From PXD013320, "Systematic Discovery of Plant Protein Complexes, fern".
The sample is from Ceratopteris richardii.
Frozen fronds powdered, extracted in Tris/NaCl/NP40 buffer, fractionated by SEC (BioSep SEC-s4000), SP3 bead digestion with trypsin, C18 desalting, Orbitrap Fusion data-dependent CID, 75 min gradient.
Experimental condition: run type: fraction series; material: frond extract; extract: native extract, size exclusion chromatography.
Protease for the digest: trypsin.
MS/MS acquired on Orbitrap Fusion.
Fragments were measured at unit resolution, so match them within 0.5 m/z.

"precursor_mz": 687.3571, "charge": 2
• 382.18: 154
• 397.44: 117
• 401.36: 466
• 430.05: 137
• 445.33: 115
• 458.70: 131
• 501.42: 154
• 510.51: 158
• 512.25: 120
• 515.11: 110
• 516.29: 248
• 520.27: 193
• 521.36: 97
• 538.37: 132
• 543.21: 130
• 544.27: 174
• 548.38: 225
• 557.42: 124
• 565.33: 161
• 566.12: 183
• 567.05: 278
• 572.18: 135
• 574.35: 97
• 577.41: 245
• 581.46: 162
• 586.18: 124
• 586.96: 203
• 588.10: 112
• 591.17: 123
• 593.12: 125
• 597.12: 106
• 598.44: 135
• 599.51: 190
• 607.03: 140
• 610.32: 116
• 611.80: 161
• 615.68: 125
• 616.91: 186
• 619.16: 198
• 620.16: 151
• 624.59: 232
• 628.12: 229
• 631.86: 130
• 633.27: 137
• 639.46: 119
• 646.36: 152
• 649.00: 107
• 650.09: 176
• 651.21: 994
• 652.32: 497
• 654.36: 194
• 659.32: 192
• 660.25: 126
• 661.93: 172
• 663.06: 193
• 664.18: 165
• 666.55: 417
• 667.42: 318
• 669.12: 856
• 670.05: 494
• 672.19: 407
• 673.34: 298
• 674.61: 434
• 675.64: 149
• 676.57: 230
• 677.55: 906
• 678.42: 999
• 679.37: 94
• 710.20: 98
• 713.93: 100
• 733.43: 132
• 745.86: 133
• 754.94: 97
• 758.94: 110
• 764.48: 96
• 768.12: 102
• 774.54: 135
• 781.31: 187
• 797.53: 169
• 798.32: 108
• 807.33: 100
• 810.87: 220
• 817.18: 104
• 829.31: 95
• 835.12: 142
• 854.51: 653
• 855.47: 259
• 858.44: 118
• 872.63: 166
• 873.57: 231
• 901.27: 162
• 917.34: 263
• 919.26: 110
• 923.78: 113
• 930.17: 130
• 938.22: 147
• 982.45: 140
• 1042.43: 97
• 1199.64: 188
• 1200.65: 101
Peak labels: 401.36 = y3 +LLR; 516.29 = y4 +D; 797.53 = y7 +LPA; 854.51 = y8 +G; 982.45 = y9 +Q; 520.27 = b4; 577.41 = b5 +G; 858.44 = b8 +LPA; 1199.64 = b11 +DLL; 678.42 = precursor-H2O^2+; 855.47 = y8 isotope; 1200.65 = b11 isotope
Proposed peptide: FDEQGLPADLLR
Reliability: secure, 99%
Mods: none | Elemental formula: C61H96N16O20 | Monoisotopic mass: 1372.6987 Da | Error: +0.7 ppm | Explained intensity: 18% | Cleavages seen: 6 of 11 | Organism: Ceratopteris richardii | Observed mass: 1372.700 Da